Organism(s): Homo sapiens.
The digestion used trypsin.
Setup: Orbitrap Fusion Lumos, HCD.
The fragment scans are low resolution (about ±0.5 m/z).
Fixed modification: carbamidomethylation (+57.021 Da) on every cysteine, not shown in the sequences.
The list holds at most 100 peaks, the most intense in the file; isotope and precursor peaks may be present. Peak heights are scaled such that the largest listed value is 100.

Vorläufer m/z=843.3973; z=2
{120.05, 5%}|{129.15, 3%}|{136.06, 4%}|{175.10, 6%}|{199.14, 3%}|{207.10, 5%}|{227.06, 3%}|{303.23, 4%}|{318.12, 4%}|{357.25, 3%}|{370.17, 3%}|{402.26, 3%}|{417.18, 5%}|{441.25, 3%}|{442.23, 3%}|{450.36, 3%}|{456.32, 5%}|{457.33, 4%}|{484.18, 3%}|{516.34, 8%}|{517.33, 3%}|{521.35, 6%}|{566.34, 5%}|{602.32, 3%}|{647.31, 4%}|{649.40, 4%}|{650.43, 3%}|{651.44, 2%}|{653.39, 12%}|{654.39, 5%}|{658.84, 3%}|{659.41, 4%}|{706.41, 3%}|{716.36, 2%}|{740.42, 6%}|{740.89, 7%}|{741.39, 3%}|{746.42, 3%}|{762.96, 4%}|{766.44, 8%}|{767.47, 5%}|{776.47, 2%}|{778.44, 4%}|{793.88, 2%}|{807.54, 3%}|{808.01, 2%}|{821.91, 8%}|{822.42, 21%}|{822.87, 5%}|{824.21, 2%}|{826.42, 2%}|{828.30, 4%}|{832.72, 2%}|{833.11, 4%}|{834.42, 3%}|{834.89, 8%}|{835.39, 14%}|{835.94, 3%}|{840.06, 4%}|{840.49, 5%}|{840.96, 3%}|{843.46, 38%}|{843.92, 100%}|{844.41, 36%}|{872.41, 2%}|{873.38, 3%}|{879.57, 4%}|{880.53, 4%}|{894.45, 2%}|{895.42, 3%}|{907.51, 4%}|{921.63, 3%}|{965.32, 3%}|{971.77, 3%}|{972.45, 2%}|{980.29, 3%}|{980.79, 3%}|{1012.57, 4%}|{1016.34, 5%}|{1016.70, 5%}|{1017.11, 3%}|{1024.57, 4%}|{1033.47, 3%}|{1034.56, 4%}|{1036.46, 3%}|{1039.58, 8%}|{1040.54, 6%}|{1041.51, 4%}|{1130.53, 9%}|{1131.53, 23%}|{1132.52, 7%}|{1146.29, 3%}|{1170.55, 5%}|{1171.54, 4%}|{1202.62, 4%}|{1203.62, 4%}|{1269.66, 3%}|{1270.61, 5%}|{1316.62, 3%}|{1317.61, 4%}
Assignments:
y5 653.39
y6 766.44
y4 516.34
y8 1039.58
p-H2O++ 834.89
y1 175.10
y8 13C 1040.54
y11++ 740.42
y5 13C 654.39
b8 1170.55
a3 456.32
b1 207.10
y7 879.57
b4 647.31
b8 13C 1171.54
y9 1202.62
y2 303.23
Y immonium 136.06
y9 13C 1203.62
b3 484.18
y10 1316.62
y10++ 658.84
y4 13C 517.33
b2 370.17
y3 402.26
b7 1033.47
Proposed peptide: [+43.0058]-YYNYCLIHNVQR - 90%
Modifications: carbamylation on the N-terminus; Formula: C75H108N22O21S; Precursor mass error: +1.2 ppm; Matched intensity: 22%; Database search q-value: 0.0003